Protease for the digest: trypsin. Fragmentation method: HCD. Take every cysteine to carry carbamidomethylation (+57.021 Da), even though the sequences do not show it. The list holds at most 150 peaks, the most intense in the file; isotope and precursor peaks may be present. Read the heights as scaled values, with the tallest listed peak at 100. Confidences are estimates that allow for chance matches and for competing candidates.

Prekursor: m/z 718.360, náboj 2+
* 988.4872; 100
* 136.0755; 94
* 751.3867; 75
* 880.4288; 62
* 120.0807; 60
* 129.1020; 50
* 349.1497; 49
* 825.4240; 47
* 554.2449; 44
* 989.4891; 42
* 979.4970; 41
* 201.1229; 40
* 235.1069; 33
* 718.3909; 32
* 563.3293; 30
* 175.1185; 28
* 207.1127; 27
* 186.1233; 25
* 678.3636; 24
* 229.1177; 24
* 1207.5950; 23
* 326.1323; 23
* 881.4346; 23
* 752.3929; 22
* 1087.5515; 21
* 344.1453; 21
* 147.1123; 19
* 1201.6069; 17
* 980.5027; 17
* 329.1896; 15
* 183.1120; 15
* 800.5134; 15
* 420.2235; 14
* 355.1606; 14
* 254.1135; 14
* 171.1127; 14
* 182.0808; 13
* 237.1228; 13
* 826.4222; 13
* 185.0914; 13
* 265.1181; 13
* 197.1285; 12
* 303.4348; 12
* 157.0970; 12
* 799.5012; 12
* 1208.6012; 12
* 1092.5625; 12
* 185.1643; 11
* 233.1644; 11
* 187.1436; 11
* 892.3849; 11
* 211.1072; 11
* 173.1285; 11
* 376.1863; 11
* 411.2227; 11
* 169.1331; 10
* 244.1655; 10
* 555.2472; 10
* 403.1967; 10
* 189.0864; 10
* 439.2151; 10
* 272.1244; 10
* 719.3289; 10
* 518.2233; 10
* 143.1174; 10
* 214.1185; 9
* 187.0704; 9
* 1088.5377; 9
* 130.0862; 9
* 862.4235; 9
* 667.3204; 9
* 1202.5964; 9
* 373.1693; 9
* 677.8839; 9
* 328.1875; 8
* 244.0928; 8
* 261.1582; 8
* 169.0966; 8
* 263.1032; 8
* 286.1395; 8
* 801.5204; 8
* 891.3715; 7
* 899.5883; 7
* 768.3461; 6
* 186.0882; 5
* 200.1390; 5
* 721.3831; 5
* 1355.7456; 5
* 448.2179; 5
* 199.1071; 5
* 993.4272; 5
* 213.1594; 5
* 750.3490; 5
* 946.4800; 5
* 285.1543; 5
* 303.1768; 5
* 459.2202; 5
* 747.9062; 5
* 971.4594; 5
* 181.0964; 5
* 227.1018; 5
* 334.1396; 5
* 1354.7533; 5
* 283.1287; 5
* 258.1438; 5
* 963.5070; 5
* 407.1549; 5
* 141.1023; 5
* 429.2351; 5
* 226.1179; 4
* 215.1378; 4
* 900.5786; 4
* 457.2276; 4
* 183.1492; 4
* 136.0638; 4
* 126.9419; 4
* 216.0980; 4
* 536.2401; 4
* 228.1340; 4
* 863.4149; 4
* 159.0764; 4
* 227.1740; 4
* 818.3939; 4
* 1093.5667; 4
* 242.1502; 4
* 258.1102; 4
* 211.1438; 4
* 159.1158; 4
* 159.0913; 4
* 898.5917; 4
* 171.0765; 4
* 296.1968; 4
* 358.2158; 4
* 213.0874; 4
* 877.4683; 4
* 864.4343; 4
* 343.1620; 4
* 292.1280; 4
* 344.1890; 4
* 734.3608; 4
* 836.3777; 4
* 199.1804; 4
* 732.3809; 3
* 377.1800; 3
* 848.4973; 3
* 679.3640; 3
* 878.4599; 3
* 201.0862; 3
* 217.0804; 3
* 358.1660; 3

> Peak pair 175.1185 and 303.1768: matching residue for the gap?
Spacing 128.0583 -> glutamine (Q), residue mass 128.0586.

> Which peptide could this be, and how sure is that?
YANVYFDFLQR
Confidence in the match: probable, 90%
Could also be: nothing close

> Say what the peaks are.
m/z 120.0807: immonium F
m/z 136.0755: immonium Y
m/z 175.1185: y1
m/z 207.1127: a2
m/z 235.1069: b2
m/z 285.1543: internal ANV
m/z 303.1768: y2
m/z 349.1497: b3
m/z 376.1863: internal DFL
m/z 377.1800: internal NVY
m/z 420.2235: a4
m/z 448.2179: b4
m/z 563.3293: y4
m/z 825.4240: y6
m/z 826.4222: y6 13C
m/z 971.4594: y7-NH3
m/z 988.4872: y7
m/z 989.4891: y7 13C
m/z 1087.5515: y8
m/z 1201.6069: y9

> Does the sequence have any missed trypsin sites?
Missed sites: 0.

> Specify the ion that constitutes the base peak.
The signal at m/z 988.4872 is annotated y7: the last 7 residues (YFDFLQR), charge 1+.

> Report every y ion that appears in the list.
y1, y2, y4, y6, y7, y8 and y9.